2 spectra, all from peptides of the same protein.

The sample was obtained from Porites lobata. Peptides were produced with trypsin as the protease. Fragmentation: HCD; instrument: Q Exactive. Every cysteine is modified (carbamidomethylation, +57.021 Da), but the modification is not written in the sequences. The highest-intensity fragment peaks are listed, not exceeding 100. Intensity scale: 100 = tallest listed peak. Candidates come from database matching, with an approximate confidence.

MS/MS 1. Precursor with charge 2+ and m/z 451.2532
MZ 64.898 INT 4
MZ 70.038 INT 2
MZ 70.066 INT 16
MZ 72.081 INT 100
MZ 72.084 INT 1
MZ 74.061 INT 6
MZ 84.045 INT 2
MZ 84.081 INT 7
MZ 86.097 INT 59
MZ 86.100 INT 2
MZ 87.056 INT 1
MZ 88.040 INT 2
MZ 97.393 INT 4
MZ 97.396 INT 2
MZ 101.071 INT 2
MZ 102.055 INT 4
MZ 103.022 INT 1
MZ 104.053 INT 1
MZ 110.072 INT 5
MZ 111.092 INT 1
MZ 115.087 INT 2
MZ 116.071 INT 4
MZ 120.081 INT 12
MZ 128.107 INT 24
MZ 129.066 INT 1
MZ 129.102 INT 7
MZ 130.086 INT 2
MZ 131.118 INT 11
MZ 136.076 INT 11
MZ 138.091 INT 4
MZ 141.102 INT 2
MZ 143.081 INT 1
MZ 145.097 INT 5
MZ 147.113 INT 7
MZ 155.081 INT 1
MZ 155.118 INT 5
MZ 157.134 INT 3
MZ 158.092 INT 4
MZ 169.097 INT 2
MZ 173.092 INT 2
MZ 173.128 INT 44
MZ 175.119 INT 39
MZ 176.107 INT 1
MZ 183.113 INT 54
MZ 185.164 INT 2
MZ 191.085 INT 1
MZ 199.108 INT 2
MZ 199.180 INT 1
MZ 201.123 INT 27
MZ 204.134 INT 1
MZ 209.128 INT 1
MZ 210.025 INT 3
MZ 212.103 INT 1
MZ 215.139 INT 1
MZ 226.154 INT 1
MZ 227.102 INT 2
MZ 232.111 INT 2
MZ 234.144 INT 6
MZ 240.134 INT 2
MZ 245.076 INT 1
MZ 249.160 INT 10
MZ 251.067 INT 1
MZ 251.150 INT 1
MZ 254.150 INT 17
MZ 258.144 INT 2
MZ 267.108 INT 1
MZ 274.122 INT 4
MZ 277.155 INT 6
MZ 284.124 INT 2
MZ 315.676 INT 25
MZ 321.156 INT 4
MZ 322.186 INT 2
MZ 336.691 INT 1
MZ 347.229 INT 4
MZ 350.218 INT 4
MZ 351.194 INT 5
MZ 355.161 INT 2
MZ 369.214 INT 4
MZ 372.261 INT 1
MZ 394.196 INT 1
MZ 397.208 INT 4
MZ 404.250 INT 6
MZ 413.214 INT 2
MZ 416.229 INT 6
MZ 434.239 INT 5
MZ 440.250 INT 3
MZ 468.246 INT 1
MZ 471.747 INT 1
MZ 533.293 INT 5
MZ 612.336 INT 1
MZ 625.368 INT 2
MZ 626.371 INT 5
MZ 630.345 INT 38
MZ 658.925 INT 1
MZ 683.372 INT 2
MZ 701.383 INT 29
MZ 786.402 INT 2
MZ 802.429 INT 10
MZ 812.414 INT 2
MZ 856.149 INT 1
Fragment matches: 72.081 = Imm-V, 86.097 = Imm-L/I, 183.113 = b(2)-H2O, 173.128 = a(2), 630.345 = y(6), 701.383 = y(7), 201.123 = b(2), 315.676 = y(6)^2+, 254.150 = b(3)-H2O, 70.066 = Imm-P, 802.429 = y(8), 84.081 = Imm-K-NH3, 147.113 = y(1), 129.102 = y(1)-H2O, 234.144 = y(2), 404.250 = y(4), 74.061 = Imm-T, 533.293 = y(5), 145.097 = int TA-CO, 351.194 = y(7)^2+, 369.214 = b(4), 397.208 = int PEGL, 102.055 = Imm-E, 347.229 = y(3), 284.124 = int PEG, 258.144 = y(5)-H2O^2+, 141.102 = int AP-CO, 199.108 = int PE-CO, 683.372 = y(7)-H2O, 130.086 = y(1)-NH3, 227.102 = int PE, 173.092 = int TA, 169.097 = int AP, 84.045 = Imm-E-H2O, 355.161 = int APEG, 612.336 = y(6)-H2O, 155.081 = int TA-H2O
Shortlist: {"VTAPEGLSK": 0.99}

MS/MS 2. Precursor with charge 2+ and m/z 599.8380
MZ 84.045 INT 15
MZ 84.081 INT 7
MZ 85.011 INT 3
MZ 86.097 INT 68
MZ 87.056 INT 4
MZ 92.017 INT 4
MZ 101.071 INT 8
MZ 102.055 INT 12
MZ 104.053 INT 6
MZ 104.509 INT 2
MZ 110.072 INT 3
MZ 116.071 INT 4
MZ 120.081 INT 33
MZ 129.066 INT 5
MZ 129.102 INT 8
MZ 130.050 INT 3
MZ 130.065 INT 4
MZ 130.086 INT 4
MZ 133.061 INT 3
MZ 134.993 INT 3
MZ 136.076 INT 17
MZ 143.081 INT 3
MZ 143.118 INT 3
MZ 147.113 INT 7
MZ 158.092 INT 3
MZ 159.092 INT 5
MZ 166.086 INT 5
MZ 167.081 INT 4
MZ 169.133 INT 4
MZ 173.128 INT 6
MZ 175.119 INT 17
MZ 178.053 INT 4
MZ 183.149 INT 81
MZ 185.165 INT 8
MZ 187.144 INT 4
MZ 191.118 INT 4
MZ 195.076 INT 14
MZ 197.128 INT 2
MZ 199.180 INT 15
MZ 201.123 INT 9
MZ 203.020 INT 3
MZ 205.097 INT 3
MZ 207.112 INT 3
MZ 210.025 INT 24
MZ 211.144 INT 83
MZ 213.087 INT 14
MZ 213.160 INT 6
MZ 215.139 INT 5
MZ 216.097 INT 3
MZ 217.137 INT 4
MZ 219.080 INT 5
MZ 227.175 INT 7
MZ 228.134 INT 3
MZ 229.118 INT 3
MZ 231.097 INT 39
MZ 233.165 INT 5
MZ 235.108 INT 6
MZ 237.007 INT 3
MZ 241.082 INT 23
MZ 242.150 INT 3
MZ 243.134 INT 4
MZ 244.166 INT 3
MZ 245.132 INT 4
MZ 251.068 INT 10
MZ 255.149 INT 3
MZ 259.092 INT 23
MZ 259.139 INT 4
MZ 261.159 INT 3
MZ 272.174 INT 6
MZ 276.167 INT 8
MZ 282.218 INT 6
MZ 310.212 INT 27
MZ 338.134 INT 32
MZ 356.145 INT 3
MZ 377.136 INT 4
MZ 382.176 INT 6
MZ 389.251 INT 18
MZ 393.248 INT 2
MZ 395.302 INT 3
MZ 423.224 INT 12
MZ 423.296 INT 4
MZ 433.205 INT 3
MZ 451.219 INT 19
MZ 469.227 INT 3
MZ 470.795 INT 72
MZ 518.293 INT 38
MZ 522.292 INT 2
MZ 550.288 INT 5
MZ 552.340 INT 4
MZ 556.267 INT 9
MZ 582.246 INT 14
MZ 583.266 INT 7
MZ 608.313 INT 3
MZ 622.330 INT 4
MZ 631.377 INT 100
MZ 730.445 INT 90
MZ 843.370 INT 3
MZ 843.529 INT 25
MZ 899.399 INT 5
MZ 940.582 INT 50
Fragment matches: 631.377 = y(5), 730.445 = y(6), 211.144 = int PL, 183.149 = int PL-CO, 470.795 = y(8)^2+, 86.097 = Imm-L/I, 940.582 = y(8), 231.097 = a(2), 518.293 = y(4), 338.134 = b(3)-H2O, 310.212 = int PLV, 843.529 = y(7), 241.082 = b(2)-H2O, 259.092 = b(2), 451.219 = b(4)-H2O, 389.251 = y(3), 175.119 = y(1), 84.045 = Imm-E-H2O, 102.055 = a(1), 185.165 = int LV-CO, 276.167 = y(2), 213.160 = int LV, 215.139 = int IT, 550.288 = b(5)-H2O, 243.134 = int LE, 552.340 = int PLVLE, 423.296 = int PLVL, 259.139 = y(2)-NH3, 187.144 = int IT-CO, 356.145 = b(3), 158.092 = y(1)-NH3, 469.227 = b(4), 197.128 = int IT-H2O
Shortlist: {"EEPLVLEITR": 0.99}

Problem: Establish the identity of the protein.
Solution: Calponin-homology (CH) domain-containing protein (PLOB_00019241, A0ABN8RDG1).